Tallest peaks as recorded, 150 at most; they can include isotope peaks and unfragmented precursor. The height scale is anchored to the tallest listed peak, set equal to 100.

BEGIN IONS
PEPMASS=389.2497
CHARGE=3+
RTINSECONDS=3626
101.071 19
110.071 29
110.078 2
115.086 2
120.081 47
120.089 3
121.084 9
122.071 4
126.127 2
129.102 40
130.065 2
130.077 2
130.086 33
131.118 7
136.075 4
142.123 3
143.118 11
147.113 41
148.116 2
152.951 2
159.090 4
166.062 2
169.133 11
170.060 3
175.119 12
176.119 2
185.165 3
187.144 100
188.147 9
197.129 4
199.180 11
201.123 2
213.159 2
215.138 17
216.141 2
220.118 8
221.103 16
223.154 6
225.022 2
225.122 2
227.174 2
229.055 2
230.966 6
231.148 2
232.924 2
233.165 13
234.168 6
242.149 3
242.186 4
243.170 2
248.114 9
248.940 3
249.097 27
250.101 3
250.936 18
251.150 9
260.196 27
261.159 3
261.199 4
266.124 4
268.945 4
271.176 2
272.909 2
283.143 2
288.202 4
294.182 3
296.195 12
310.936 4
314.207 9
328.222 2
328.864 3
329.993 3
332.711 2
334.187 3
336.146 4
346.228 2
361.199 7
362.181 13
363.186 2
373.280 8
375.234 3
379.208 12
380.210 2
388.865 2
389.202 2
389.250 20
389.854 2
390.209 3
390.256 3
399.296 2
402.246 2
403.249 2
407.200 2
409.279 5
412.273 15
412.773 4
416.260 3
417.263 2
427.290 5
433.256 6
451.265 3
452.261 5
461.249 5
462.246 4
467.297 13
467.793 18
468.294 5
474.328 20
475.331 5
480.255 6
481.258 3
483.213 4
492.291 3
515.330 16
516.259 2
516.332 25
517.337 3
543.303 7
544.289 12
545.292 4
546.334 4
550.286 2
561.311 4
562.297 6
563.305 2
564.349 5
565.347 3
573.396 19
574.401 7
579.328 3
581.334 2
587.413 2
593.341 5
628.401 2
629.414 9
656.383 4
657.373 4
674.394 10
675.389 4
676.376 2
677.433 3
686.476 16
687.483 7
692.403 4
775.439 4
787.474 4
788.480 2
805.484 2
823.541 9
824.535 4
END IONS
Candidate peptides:
1. TLQHIVTLLK (99%)
Chemical formula: C54H96N14O14
Intensity explained: 55%
Neutral mass: 1164.727 Da
Order not fixed by the main ion series: T1-L2
Identified fragments: y_3^2 187.14 | y_1 147.11 | y_1-18 129.10 | y_1-17 130.09 | immonium H 110.07 | y_2 260.20 | y_4 474.33 | precursor^3 389.25 | y_5 573.40 | immonium Q 101.07 | y_8-17^2 467.79 | b_2 215.14 | y_6 686.48 | y_7^2 412.27 | y_8-18^2 467.30 | internal LQH 379.21 | internal IVT-18 296.20 | internal LL-28 199.18 | b_6-18 674.39 | y_7 823.54 | internal HI 251.15 | internal IVT 314.21 | y_3 373.28 | y_5 M+1 574.40 | y_6 M+1 687.48 | internal HI-28 223.15 | b_4 480.26 | y_8-17^2 M+1 468.29 | internal IVTL 427.29 | y_4 M+1 475.33 | a_4 452.26 | b_5 593.34 | y_7^2 M+1 412.77 | internal QH 266.12 | y_2 M+1 261.20 | b_6 692.40 | b_2-18 197.13 | b_4-18 462.25 | b_7-18 775.44 | y_2-18 242.19 | internal LQHI 492.29 | a_5 565.35 | internal HIVT 451.27 | internal IV-28 185.17 | b_4 M+1 481.26 | internal LQ 242.15 | internal LL 227.17 | internal VT 201.12 | b_2 M+1 216.14 | internal TLL 328.22 | internal LQH M+1 380.21 | y_1 M+1 148.12 | internal IV 213.16 | y_2-17 243.17

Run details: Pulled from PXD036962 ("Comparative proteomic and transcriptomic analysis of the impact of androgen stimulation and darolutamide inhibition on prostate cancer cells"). The sample was taken from Homo sapiens. The proteins underwent trypsin digestion. Data were collected with HCD fragmentation on Q Exactive Plus.